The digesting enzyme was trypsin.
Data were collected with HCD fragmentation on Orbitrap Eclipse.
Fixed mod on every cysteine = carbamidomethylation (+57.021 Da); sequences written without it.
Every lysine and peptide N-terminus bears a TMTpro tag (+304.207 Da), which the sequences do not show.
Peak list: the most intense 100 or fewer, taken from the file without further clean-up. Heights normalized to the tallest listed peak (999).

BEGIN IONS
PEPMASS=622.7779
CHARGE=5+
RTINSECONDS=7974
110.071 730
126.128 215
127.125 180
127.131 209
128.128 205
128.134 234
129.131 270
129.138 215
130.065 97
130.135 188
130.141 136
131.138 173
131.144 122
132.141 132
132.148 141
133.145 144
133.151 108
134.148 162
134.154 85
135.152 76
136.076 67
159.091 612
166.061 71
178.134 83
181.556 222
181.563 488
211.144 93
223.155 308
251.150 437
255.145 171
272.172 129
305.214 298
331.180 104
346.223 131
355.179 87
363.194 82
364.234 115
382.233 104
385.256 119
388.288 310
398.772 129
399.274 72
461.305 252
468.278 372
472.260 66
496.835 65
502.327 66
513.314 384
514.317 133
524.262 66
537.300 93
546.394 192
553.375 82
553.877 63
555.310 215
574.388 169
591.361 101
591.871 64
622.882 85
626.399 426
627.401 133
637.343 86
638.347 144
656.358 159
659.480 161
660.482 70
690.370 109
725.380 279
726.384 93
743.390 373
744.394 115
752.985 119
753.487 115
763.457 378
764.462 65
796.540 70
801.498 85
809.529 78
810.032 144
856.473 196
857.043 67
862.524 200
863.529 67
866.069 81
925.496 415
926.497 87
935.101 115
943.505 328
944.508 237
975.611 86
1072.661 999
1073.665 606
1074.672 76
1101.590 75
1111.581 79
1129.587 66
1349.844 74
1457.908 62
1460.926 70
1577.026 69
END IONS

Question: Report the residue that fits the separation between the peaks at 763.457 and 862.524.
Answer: Taking the difference yields 99.067, in agreement with valine (V), residue mass 99.068.

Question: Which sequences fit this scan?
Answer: YSTSLSWIHLLKPLVHLQLPR (prob. 99%)

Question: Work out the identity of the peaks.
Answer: 1072.661 (y_9); 110.071 (Imm-H); 159.091 (Imm-W); 1073.665 (y_9 isotope); 251.150 (internal IH); 626.399 (y_5); 925.496 (b_6-H2O); 513.314 (y_4); 763.457 (y_6); 743.390 (b_4); 468.278 (b_1); 943.505 (b_6); 223.155 (internal IH-CO); 305.214 (whole tag); 725.380 (b_4-H2O); 129.131 (reporter ion); 944.508 (b_6 isotope); 128.134 (reporter ion); 129.138 (reporter ion); 126.128 (reporter ion); 555.310 (b_2); 127.131 (reporter ion); 128.128 (reporter ion); 862.524 (y_7); 856.473 (b_5); 546.394 (internal LK); 130.135 (reporter ion); 127.125 (reporter ion); 131.138 (reporter ion); 255.145 (y_2-NH3); 134.148 (reporter ion); 659.480 (internal LLK); 656.358 (b_3); 638.347 (b_3-H2O); 810.032 (y_11(2+) isotope); 133.145 (reporter ion); 132.148 (reporter ion); 130.141 (reporter ion); 514.317 (y_4 isotope); 627.401 (y_5 isotope); 132.141 (reporter ion); 272.172 (y_2); 131.144 (reporter ion); 385.256 (y_3); 752.985 (y_10(2+)); 744.394 (b_4 isotope); 364.234 (internal IHL); 753.487 (y_10(2+) isotope); 690.370 (b_9(2+)); 133.151 (reporter ion); 382.233 (y_6(2+)); 726.384 (b_4-H2O isotope); 537.300 (b_2-H2O); 211.144 (internal PL); 926.497 (b_6-H2O isotope); 975.611 (y_8); 134.154 (reporter ion); 866.069 (y_12(2+)); 1111.581 (b_7-H2O); 809.529 (y_11(2+)); 1074.672 (y_9 2nd isotope); 135.152 (reporter ion); 1101.590 (a_7); 660.482 (internal LLK isotope); 796.540 (internal HLLK); 136.076 (Imm-Y); 863.529 (y_7 isotope); 502.327 (y_10(3+)); 524.262 (internal SWIH); 1129.587 (b_7); 764.462 (y_6 isotope)

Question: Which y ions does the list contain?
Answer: y2, y3, y4, y5, y6, y7, y8, y9, y10, y11 and y12.

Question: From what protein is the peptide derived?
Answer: TBC1 domain family member 23 (TBC1D23, Q9NUY8), residues 122 to 142.

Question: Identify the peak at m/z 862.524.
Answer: At m/z 862.524 the ion is y_7, which denotes the last 7 residues (VHLQLPR), charge 1+.

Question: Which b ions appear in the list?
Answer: b1, b2, b3, b4, b5, b6, b7 and b9.